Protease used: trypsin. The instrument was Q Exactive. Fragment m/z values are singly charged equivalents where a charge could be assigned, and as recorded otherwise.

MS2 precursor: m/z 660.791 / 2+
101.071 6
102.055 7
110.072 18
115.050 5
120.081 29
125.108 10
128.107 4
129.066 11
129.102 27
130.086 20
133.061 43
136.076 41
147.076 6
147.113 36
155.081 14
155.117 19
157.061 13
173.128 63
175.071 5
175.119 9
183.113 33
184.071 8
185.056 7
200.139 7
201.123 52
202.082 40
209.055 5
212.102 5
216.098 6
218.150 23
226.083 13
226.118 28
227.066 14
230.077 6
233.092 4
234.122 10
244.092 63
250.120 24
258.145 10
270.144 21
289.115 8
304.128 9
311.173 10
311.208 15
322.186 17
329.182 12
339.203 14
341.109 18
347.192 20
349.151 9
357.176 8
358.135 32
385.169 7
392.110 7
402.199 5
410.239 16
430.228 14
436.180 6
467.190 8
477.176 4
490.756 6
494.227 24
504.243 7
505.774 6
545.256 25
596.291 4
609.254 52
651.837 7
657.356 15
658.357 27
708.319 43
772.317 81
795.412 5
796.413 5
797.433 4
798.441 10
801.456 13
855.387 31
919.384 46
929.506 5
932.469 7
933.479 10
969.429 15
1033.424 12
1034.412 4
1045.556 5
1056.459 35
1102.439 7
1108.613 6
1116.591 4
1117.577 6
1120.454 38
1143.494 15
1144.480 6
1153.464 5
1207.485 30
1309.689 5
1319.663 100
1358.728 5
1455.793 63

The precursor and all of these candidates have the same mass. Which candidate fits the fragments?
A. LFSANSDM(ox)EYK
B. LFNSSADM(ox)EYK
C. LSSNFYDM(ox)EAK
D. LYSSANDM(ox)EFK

C (LSSNFYDM(ox)EAK). Matching b and y ions: 2 for A, 3 for B, 12 for C and 2 for D.

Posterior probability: 0.99
Fragment assignments: 147.113 y1 +K, 218.150 y2 +A, 347.192 y3 +E, 494.227 y4 +M(ox), 609.254 y5 +D, 772.317 y6 +Y, 919.384 y7 +F, 1033.424 y8 +N, 1120.454 y9 +S, 1207.485 y10 +S, 201.123 b2 +LS, 402.199 b4 +SN, 129.102 y1-H2O, 130.086 y1-NH3, 200.139 y2-H2O, 329.182 y3-H2O, 430.228 y4-CH4SO, 545.256 y5-CH4SO, 708.319 y6-CH4SO, 855.387 y7-CH4SO, 969.429 y8-CH4SO, 1056.459 y9-CH4SO, 1102.439 y9-H2O, 1143.494 y10-CH4SO, 183.113 b2-H2O, 270.144 b3-H2O, 385.169 b4-NH3, 173.128 a2, 289.115 internal-SSN, 349.151 internal-SNF, 392.110 internal-DM(ox)E, 436.180 internal-SSNF, 102.055 Imm-E, 120.081 Imm-F, 136.076 Imm-Y